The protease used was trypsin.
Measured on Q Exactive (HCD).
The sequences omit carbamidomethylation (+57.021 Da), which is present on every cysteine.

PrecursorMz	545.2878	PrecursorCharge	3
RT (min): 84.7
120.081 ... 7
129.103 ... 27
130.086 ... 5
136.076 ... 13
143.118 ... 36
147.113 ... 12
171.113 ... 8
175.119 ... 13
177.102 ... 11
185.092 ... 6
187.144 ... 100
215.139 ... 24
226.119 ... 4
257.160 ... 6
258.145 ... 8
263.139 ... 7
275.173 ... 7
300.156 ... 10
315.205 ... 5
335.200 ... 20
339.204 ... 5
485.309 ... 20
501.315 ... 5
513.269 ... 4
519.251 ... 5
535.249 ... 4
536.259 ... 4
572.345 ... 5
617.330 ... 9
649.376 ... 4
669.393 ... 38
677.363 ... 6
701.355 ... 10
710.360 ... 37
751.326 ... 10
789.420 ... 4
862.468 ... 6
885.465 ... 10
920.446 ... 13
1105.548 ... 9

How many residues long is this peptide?
Peptide length = 15 residues.

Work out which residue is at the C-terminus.
K, that is, lysine.

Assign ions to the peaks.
{"147.113": "y1+ +K", "275.173": "y2+ +Q", "485.309": "y4+ +PI", "572.345": "y5+ +S", "669.393": "y6+ +P", "335.200": "y6++", "885.465": "y8+ +SE", "1105.548": "y10+ +GY", "617.330": "y11++ +K", "710.360": "y13++ +AD", "215.139": "b2+ +TL", "129.103": "y1-H2O+", "130.086": "y1-NH3+", "257.160": "y2-H2O+", "258.145": "y2-NH3+", "701.355": "y13-H2O++", "187.144": "a2+", "185.092": "int(PS)", "300.156": "int(LAD)", "339.204": "int(PIQ)", "136.076": "immonium Y"}

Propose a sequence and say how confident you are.
TLADKGYSEPSPIQK
Confidence: confident, 99%

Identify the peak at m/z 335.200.
The peak at m/z 335.200 comes from y6++, that is, the last 6 residues (PSPIQK), charge 2+.